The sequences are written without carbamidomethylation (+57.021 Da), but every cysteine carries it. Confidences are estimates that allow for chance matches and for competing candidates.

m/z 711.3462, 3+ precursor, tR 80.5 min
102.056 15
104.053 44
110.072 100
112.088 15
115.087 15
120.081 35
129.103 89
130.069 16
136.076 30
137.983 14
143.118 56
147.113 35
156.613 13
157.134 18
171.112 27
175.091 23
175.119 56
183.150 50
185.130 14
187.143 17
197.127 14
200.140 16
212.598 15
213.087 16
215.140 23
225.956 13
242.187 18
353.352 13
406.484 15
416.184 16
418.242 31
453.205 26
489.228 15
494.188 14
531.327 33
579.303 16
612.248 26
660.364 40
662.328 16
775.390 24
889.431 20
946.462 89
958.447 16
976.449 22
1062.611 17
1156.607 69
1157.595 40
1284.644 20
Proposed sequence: MAGTHNVHGAPLGNDEIAATR (99%)
Calculated monoisotopic mass: 2131.0229 Da
Precursor mass error: -2.9 ppm
Share of listed intensity explained: 58%
Cleavages seen: 11 of 20
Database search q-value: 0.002
Stretches of unproven order: M1-N6, V7-H8, P11-L12, A18-T20
Peak annotations: 102.056 imm. E, 104.053 imm. M, 110.072 imm. H, 112.088 imm. R-NH3, 143.118 LG-CO internal, 157.134 IA-CO internal, 171.112 LG internal, 175.091 a2, 175.119 y1, 185.130 IA internal, 416.184 b8-NH3++, 418.242 y4, 453.205 b9++, 531.327 y5, 612.248 b6, 660.364 y6, 775.390 y7, 889.431 y8, 946.462 y9, 958.447 b10-H2O, 976.449 b10, 1156.607 y11, 1284.644 y13

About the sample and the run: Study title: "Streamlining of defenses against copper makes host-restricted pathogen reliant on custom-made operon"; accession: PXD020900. The sample under study is from Bordetella bronchiseptica. The sample: material: cells; medium: Stainer-Scholte medium. Digest: trypsin. Spectra from Q Exactive.